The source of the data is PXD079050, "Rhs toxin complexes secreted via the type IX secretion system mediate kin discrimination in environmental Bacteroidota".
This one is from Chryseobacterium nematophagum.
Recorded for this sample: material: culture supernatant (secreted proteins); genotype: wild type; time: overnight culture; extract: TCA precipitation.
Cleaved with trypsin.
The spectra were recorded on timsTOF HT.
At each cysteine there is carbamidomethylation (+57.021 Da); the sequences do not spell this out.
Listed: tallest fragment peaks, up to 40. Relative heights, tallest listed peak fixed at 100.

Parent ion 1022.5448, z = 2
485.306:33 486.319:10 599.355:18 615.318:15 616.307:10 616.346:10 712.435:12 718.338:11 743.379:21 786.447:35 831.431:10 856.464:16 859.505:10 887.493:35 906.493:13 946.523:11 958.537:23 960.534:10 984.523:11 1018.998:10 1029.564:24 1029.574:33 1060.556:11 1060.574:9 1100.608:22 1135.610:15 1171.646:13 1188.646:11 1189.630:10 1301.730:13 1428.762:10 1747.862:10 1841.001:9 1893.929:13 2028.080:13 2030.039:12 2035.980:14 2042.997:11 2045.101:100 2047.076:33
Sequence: AMLGLEGALQNSFLNPLQK [secure, 99%]
Mods: none
Chemical formula: C91H150N24O27S
Mass error: -3.5 ppm
Backbone bonds with an ion: 9 of 18
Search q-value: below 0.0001
Measured neutral mass: 2043.075 Da
Order not fixed by the main ion series: A1-E6, G7-A8, P16-K19
Fragment ions: 485.306 = y4, 599.355 = y5, 615.318 = b6, 712.435 = y6, 743.379 = b8, 856.464 = b9, 859.505 = y7, 946.523 = y8, 984.523 = b10, 1060.574 = y9, 1188.646 = y10, 1301.730 = y11